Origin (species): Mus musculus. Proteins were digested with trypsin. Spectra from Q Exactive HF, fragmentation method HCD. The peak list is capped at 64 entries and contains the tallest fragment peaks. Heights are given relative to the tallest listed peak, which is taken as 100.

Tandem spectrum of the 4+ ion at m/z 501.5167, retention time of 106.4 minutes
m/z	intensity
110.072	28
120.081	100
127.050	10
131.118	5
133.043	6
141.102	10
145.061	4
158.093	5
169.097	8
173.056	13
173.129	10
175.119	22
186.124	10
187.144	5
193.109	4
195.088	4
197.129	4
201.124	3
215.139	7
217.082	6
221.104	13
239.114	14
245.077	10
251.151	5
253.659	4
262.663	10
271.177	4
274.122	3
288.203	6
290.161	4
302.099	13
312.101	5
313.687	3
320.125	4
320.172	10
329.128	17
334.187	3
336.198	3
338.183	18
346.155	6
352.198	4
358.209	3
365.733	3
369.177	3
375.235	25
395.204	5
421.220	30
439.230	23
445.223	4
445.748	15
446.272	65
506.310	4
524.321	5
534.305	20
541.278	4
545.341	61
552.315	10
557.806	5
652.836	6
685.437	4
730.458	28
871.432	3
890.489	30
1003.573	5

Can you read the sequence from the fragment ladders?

The precursor at m/z 501.5167 with charge 4+ has a neutral mass of 2002.038 Da.

y-ion series, C-terminus onward, starting at 19.018 (water plus a proton):
y1 175.119: +156.101 = R
y2 288.203: +113.084 = L/I
y3 375.235: +87.032 = S
y4 446.272: +71.037 = A
y5 545.341: +99.069 = V
y6 730.458: +185.117 = K(+57.02)
y7 890.489: +160.031 = C(+57.02)
y8 1003.573: +113.084 = L/I
Taking the last y ion from MH+ leaves 999.47 = a gap (residues unknown)

Reading the b ions from the N-terminus, with a proton (1.007) as the start:
b2 201.124: +200.117 = a gap consistent with L/I + S, or T + V
b3 338.183: +137.059 = H
b4 439.230: +101.047 = T
b5 552.315: +113.085 = L/I
b? 871.432: +319.117 = a gap (residues unknown)

The complement of y 1003.573 lies 129.05 from b 871.432: E

These steps get as far as {200.117}HTL{319.117}ELC[Carbamidomethyl]K[Carbamidomethyl]VASLR, leaving the gaps open. Leu and Ile weigh the same, so both are written L.

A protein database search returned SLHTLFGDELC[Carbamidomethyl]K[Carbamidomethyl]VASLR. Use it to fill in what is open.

200.117 = SL (calculated 200.116)
319.117 = FGD (calculated 319.117)
Its calculated mass is 2002.031 Da, and the precursor gives 2002.038.

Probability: 90%
Fragment assignments: 175.119 y1+ | 288.203 y2+ | 375.235 y3+ | 446.272 y4+ | 545.341 y5+ | 730.458 y6+ | 365.733 y6++ | 890.489 y7+ | 445.748 y7++ | 1003.573 y8+ | 652.836 y11++ | 201.124 b2+ | 338.183 b3+ | 439.230 b4+ | 552.315 b5+ | 871.432 b8+ | 158.093 y1-NH3+ | 271.177 y2-NH3+ | 358.209 y3-NH3+ | 557.806 y9-H2O++ | 320.172 b3-H2O+ | 421.220 b4-H2O+ | 534.305 b5-H2O+ | 173.129 a2+ | 524.321 a5+ | 145.061 internal GD-CO | 173.056 internal GD | 187.144 internal TL-CO | 197.129 internal TL-H2O | 215.139 internal TL | 217.082 internal DE-CO | 221.104 internal HT-H2O | 239.114 internal HT | 245.077 internal DE | 251.151 internal LH | 274.122 internal LC[Carbamidomethyl] | 302.099 internal GDE | 320.125 internal FGD | 334.187 internal LHT-H2O | 346.155 internal C[Carbamidomethyl]K[Carbamidomethyl] | 352.198 internal LHT | 445.223 internal C[Carbamidomethyl]K[Carbamidomethyl]V | 110.072 imm H | 120.081 imm F | 133.043 imm C(cam)